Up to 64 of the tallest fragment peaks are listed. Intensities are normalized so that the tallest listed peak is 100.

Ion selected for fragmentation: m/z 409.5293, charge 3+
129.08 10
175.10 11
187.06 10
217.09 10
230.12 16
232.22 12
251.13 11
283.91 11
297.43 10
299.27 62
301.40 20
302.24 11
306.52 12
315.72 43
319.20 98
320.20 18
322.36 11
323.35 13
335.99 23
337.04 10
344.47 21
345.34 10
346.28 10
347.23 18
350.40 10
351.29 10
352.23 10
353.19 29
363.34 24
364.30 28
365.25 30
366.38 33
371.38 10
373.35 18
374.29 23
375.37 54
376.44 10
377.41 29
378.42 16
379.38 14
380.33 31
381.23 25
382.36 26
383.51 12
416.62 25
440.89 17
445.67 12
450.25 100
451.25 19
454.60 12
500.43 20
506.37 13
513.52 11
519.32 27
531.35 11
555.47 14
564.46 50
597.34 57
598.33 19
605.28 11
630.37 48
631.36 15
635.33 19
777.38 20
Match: VKSEGEFMGDK, confident, 99%
Mods: none
Precursor mass error: +1.0 ppm
Explained intensity: 41%
Backbone bonds with an ion: 6 of 10
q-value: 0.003
Neutral mass: 1225.566 Da
Interpreted peaks: b5^2+ 251.13, y5^2+ 299.27, b6^2+ 315.72, y3 319.20, b7-18^2+ 380.33, y4 450.25, y4 M+1 451.25, y9^2+ 500.43, y10^2+ 564.46, y5 597.34, y5 M+1 598.33, b6 630.37, b6 M+1 631.36, b7 777.38

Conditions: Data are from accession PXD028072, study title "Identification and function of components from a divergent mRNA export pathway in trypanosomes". Species of origin: Trypanosoma cruzi Dm28c. The sample: strain: Dm28c; treatment: pull-down bait TcSub2. Enzymatic digestion was performed using trypsin. Instrument = LTQ Orbitrap XL ETD. MS2 resolution: low (0.5 m/z tolerance).